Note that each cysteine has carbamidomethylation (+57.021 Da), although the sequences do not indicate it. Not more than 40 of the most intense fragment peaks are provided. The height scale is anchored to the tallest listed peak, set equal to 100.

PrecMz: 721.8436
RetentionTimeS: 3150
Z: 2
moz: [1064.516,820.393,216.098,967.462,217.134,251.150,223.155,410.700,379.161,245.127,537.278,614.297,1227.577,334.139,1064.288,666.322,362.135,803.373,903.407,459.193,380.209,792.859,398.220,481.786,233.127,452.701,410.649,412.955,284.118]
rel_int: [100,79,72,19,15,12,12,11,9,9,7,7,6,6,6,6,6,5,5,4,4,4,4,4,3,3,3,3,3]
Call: TNYPFPGETFNR
Conf.: 0.99
Could also be: none in contention
PTMs: none
Chemical formula: C66H91N17O20
Monoisotopic mass: 1441.6626 Da
Intensity explained: 82%
Bonds covered: 6 of 11
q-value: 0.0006
Observed mass: 1441.673 Da
Peptide ends: one end was not made by the enzyme
Matched peaks: y4 537.278 | y5 666.322 | y7 820.393 | y7++ 410.700 | y8 967.462 | y9 1064.516 | y10 1227.577 | y10++ 614.297 | b2 216.098 | b3 379.161 | y7-NH3 803.373 | b3-NH3 362.135 | PF-CO internal 217.134 | PF internal 245.127

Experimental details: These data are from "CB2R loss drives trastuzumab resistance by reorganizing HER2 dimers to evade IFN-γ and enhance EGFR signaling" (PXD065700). Source species: Homo sapiens. Peptides were produced with trypsin as the protease. These are HCD spectra acquired on Q Exactive.